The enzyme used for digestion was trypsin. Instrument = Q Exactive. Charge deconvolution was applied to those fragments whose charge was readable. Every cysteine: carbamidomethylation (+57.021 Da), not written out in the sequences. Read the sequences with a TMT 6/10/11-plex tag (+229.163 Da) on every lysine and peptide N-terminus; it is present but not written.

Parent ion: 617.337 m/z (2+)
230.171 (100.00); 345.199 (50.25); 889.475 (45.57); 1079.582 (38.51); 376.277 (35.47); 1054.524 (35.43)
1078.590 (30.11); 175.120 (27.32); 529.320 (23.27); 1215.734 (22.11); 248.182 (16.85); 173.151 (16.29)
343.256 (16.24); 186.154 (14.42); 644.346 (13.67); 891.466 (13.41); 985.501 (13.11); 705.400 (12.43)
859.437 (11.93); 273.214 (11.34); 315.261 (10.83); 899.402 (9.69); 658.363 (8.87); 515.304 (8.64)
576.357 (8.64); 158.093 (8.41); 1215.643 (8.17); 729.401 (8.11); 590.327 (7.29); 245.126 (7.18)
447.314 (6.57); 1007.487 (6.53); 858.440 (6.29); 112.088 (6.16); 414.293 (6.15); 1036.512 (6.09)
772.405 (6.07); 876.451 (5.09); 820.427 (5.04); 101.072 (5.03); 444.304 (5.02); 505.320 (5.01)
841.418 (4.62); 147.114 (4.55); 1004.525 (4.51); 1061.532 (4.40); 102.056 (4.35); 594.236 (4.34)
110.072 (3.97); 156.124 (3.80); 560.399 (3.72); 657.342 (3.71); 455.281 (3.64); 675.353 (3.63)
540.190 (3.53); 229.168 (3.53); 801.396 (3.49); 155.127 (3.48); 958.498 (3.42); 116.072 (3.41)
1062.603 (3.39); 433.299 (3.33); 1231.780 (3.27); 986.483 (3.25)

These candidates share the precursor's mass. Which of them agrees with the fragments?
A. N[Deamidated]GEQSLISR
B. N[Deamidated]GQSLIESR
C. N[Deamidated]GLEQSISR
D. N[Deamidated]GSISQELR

C fits best.

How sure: confident, 99%
What each peak is:
101.072: Imm-Q
102.056: Imm-E
112.088: Imm-R-NH3
158.093: y1-NH3
175.120: y1
230.171: cleaved tag
245.126: y2-NH3
345.199: b1
515.304: b3
590.327: y5
644.346: b4
772.405: b5
859.437: b6
889.475: y8